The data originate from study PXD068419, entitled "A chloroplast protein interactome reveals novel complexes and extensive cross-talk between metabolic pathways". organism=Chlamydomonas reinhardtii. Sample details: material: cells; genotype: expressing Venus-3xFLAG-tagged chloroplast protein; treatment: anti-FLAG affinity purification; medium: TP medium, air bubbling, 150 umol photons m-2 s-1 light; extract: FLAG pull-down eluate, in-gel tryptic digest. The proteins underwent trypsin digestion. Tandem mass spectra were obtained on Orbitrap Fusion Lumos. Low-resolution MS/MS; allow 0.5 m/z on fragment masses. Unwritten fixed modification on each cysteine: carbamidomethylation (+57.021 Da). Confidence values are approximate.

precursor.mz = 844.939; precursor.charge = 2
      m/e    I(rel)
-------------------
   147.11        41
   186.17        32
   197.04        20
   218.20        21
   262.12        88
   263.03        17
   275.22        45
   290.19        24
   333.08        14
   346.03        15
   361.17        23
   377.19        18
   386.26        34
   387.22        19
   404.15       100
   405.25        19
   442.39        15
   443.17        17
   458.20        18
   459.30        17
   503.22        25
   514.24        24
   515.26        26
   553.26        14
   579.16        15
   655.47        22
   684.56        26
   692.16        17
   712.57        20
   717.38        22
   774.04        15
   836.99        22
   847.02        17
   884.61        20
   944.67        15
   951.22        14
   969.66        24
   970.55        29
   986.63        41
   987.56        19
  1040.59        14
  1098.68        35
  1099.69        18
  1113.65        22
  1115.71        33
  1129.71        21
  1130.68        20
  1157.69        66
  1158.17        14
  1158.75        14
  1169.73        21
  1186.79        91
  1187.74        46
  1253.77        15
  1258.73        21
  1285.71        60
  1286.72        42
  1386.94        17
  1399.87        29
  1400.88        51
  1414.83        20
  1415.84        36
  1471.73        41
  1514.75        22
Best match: AAFNVAERLGQQEGAK
Confidence in the match: firm
Modified residues: none
Cleavages seen: 11 of 15
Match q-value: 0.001
Source protein: Uncharacterized protein (CHLRE_03g167400v5, A0A2K3DWT8)
Protein positions: 280-295
Protein's organism: Chlamydomonas reinhardtii
Fragment annotation: 147.11 is y1, 218.20 is y2, 275.22 is y3, 717.38 is y7, 986.63 is y9, 1115.71 is y10, 1186.79 is y11, 1285.71 is y12, 1399.87 is y13, 774.04 is y14²⁺, 290.19 is b3, 503.22 is b5, 1157.69 is b11, 1414.83 is b13, 1471.73 is b14, 514.24 is y5-H2O, 515.26 is y5-NH3, 386.26 is b4-H2O, 262.12 is a3, 404.15 is b4 or y4, 987.56 is y9 M+1, 1187.74 is y11 M+1, 1286.72 is y12 M+1